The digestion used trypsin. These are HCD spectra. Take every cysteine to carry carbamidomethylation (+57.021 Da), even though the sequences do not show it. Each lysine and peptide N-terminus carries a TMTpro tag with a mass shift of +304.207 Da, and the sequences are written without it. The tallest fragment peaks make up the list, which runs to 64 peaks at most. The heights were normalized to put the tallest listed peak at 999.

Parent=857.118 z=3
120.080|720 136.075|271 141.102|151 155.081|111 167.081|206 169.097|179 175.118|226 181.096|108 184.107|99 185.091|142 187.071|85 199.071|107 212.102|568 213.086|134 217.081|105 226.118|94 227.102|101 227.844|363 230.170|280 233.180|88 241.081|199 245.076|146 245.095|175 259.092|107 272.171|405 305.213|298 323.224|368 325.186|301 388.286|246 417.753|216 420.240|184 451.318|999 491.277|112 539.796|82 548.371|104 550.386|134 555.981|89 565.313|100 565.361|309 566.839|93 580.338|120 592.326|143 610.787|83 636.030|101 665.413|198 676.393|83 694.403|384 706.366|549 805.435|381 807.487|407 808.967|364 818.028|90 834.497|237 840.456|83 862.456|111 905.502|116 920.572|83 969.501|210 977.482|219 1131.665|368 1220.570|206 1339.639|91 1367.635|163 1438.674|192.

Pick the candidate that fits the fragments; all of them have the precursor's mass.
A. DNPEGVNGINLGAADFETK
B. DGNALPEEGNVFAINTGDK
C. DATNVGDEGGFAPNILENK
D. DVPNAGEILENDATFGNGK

C, namely DATNVGDEGGFAPNILENK. A count of matched b and y ions gives 3 for A, 2 for B, 16 for C and 3 for D.

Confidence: 0.99
Identified fragments: y1 at 451.318, y2 at 565.361, y3 at 694.403, y4 at 807.487, y5 at 920.572, y7 at 1131.665, b1 at 420.240, b2 at 491.277, b3 at 592.326, b4 at 706.366, b5 at 805.435, b6 at 862.456, b7 at 977.482, b10 at 1220.570, b11 at 1367.635, b12 at 1438.674, y3-H2O at 676.393, a11 at 1339.639, int(AP-CO) at 141.102, int(AP) at 169.097, int(PN-CO) at 184.107, int(EG) at 187.071, int(PN) at 212.102, int(DE-CO) at 217.081, int(DE) at 245.076, int(PNI) at 325.186, imm F at 120.080, intact tag at 305.213